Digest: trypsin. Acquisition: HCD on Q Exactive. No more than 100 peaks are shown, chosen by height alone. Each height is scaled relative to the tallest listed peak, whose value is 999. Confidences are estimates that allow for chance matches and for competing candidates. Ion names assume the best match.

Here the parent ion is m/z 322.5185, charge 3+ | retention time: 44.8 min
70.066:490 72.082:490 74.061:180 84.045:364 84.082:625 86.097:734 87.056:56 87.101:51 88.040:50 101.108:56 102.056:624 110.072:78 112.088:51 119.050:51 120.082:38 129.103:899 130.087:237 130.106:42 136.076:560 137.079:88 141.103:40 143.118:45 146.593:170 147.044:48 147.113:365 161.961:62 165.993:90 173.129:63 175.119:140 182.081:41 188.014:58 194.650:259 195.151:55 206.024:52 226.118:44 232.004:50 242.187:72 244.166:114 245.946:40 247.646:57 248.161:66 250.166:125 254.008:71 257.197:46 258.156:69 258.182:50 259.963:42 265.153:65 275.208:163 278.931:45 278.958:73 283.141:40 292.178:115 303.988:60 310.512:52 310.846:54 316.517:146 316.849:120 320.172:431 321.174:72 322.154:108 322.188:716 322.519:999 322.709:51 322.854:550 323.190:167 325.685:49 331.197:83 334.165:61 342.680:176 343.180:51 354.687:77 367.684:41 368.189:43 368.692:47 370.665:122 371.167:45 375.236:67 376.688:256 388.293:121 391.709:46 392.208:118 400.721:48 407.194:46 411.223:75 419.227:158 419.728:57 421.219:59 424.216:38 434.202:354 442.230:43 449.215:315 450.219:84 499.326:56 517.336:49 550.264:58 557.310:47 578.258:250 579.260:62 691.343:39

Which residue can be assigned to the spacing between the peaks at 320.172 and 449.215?
The difference is 129.043, which corresponds to glutamate (E), residue mass 129.043.

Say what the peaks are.
147.113 [y1 +K] | 74.061 [y1 2+] | 275.208 [y2 +K] | 388.293 [y3 +L] | 194.650 [y3 2+] | 517.336 [y4 +E] | 320.172 [b2 +RY] | 449.215 [b3 +E] | 578.258 [b4 +E] | 691.343 [b5 +L] | 129.103 [y1-H2O] | 130.087 [y1-NH3] | 257.197 [y2-H2O] | 258.182 [y2-NH3] | 499.326 [y4-H2O] | 250.166 [y4-H2O 2+] | 292.178 [a2] | 421.219 [a3] | 550.264 [a4] | 316.517 [prec-H2O 3+] | 322.519 [prec 3+] | 84.045 [immonium E-H2O] | 84.082 [immonium K-NH3] | 86.097 [immonium L/I] | 101.108 [immonium K] | 102.056 [immonium E] | 112.088 [immonium R-NH3] | 136.076 [immonium Y] | 87.101 [immonium L/I 13C] | 130.106 [y1-H2O 13C] | 137.079 [immonium Y 13C] | 195.151 [y3 2+ 13C] | 316.849 [prec-H2O 3+ 13C] | 321.174 [b2 13C] | 322.854 [prec 3+ 13C] | 323.190 [prec 3+ 13C2] | 450.219 [b3 13C] | 579.260 [b4 13C]

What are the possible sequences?
1) RYEELKK	0.98

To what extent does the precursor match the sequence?
The mass error is -0.5 ppm, as the calculated m/z is 322.5187.